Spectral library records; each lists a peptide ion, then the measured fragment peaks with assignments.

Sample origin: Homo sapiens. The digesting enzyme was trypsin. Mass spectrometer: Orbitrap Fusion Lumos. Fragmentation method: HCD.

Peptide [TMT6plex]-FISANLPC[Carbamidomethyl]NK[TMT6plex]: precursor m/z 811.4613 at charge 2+
m/z: 110.071; Int: 20
m/z: 120.081; Int: 8 imm. F
m/z: 123.613; Int: 5
m/z: 136.076; Int: 8
m/z: 175.119; Int: 11
m/z: 178.328; Int: 64
m/z: 230.170; Int: 100 tag ion
m/z: 249.099; Int: 8
m/z: 349.245; Int: 13 a1+
m/z: 358.231; Int: 16
m/z: 376.276; Int: 18 y1+
m/z: 377.192; Int: 7
m/z: 377.239; Int: 39 b1+
m/z: 471.314; Int: 8
m/z: 490.323; Int: 31 b2+
m/z: 501.335; Int: 8
m/z: 577.357; Int: 12 b3+
m/z: 648.398; Int: 9 b4+
m/z: 649.395; Int: 11
m/z: 714.714; Int: 8
m/z: 734.440; Int: 11 a5+
m/z: 747.400; Int: 72 y4+
m/z: 762.437; Int: 37 b5+
m/z: 795.455; Int: 8
m/z: 802.949; Int: 9 p-NH3++
m/z: 803.450; Int: 20
m/z: 860.480; Int: 14 y5+
m/z: 875.514; Int: 24 b6+
m/z: 876.518; Int: 25 b6+ isotope
m/z: 1132.609; Int: 17 b8+
m/z: 1133.594; Int: 13
m/z: 1152.517; Int: 28
m/z: 1246.694; Int: 9
m/z: 1247.649; Int: 8
m/z: 1464.814; Int: 9
m/z: 1465.837; Int: 12
m/z: 1466.802; Int: 22
Posterior probability: 99%

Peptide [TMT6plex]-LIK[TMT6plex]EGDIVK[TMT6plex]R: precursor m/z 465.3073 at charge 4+
m/z: 110.071; Int: 13
m/z: 173.150; Int: 4
m/z: 175.119; Int: 20 y1+
m/z: 178.329; Int: 9
m/z: 225.099; Int: 6
m/z: 230.170; Int: 41 tag ion
m/z: 328.564; Int: 6
m/z: 328.898; Int: 8
m/z: 343.255; Int: 7 b1+
m/z: 367.272; Int: 17
m/z: 372.769; Int: 85 y4++
m/z: 376.276; Int: 10
m/z: 386.261; Int: 4
m/z: 402.256; Int: 5
m/z: 407.303; Int: 6 b3++
m/z: 423.813; Int: 34
m/z: 456.337; Int: 4 b2+
m/z: 458.793; Int: 13 y6++
m/z: 471.823; Int: 7 b4++
m/z: 472.341; Int: 4
m/z: 492.342; Int: 17
m/z: 492.844; Int: 21
m/z: 505.993; Int: 6 y9+++
m/z: 515.350; Int: 13 y2-NH3+
m/z: 517.282; Int: 23
m/z: 521.856; Int: 7
m/z: 535.858; Int: 35
m/z: 536.359; Int: 52
m/z: 543.686; Int: 10
m/z: 552.706; Int: 8
m/z: 557.349; Int: 6
m/z: 557.848; Int: 100 b6++
m/z: 562.032; Int: 16 b9+++
m/z: 567.367; Int: 4
m/z: 567.699; Int: 32
m/z: 568.035; Int: 62
m/z: 568.369; Int: 76
m/z: 574.303; Int: 60
m/z: 578.034; Int: 4
m/z: 578.414; Int: 4
m/z: 585.391; Int: 11
m/z: 585.893; Int: 21
m/z: 588.405; Int: 4
m/z: 614.399; Int: 12
m/z: 659.390; Int: 17
m/z: 672.432; Int: 4
m/z: 687.388; Int: 33
m/z: 691.501; Int: 4
m/z: 763.976; Int: 5
m/z: 772.470; Int: 8
m/z: 772.982; Int: 5
m/z: 773.481; Int: 12
m/z: 774.493; Int: 14
m/z: 786.464; Int: 5
m/z: 828.555; Int: 4
m/z: 829.561; Int: 5
m/z: 873.489; Int: 4
m/z: 914.580; Int: 6
m/z: 915.588; Int: 10
m/z: 916.589; Int: 12
m/z: 957.563; Int: 5
m/z: 958.563; Int: 6
m/z: 959.568; Int: 8
m/z: 1014.650; Int: 5
Posterior probability: 99%